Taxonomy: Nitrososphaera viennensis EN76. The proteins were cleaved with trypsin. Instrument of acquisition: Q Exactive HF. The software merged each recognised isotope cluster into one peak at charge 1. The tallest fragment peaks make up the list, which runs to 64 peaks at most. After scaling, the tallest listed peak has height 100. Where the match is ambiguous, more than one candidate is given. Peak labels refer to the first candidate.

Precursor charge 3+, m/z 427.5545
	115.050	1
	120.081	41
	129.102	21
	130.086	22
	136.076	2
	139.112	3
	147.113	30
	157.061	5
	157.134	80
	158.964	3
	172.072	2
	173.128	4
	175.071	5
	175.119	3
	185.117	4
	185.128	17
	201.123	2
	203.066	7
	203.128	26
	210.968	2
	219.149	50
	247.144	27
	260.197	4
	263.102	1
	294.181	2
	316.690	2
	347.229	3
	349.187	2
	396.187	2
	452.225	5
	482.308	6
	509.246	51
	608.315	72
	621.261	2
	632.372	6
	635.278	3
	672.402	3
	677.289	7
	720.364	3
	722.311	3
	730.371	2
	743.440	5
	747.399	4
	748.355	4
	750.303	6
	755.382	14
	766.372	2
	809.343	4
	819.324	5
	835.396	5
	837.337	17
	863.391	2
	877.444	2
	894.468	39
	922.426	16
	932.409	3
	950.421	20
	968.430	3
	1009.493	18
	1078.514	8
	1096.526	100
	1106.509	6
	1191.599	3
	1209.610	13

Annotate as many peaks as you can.
1096.526 is y9 | 157.134 is a2 | 120.081 is imm(F) | 894.468 is y7 | 147.113 is y1 | 130.086 is y1-NH3 | 129.102 is y1-H2O | 1009.493 is y8 | 185.128 is b2 | 1209.610 is y10 | 1078.514 is y9-H2O | 203.066 is internal-SD | 632.372 is y5 | 175.071 is internal-SD-CO | 260.197 is y2 | 747.399 is y6 | 173.128 is internal-LS-CO | 1191.599 is y10-H2O | 347.229 is y3 | 316.690 is y5 2+ | 201.123 is internal-LS | 877.444 is y7-NH3 | 730.371 is y6-NH3 | 263.102 is internal-DF

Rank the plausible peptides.
ALSDFDRESLK - confident

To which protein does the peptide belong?
Uncharacterized protein (NVIE_028080, A0A060HKP0), residues 257 to 267.

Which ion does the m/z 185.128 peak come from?
m/z 185.128 is identified as b2, representing the first 2 residues (AL), charge 1+.